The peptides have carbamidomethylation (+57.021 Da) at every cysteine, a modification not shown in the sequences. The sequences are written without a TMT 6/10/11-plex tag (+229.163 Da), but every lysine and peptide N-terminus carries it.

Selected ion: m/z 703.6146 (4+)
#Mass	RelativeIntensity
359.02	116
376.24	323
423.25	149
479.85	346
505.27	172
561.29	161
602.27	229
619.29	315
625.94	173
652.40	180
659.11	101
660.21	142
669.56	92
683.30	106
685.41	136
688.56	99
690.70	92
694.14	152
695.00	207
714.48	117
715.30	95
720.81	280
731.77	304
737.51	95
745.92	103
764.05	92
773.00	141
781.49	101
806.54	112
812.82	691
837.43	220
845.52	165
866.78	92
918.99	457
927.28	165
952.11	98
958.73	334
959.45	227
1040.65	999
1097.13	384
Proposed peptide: NILM[Oxidation]QLYEANSEHAGYLNEK [secure]
Molecular formula: C118[13C]8H197N29[15N]2O39S | Intensity explained: 43% | Species: Homo sapiens | Precursor neutral mass: 2810.429 Da | Order taken from the database: N1-Q5, Y7-E8, N10-G15
What each peak is:
376.24  y(1)
479.85  b(6)^2
505.27  y(2)
602.27  y(3)-NH3
619.29  y(3)
714.48  y(4)-H2O
745.92  y(11)^2
781.49  y(12)^2
845.52  b(5)
927.28  y(14)^2
959.45  b(15)^2
1040.65  b(16)^2
1097.13  b(17)^2

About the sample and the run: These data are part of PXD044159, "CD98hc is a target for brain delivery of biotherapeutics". The biological material was derived from Homo sapiens. Digest: trypsin. The instrument in this experiment was Orbitrap Fusion; ions were fragmented by CID. Fragment tolerance: 0.5 m/z.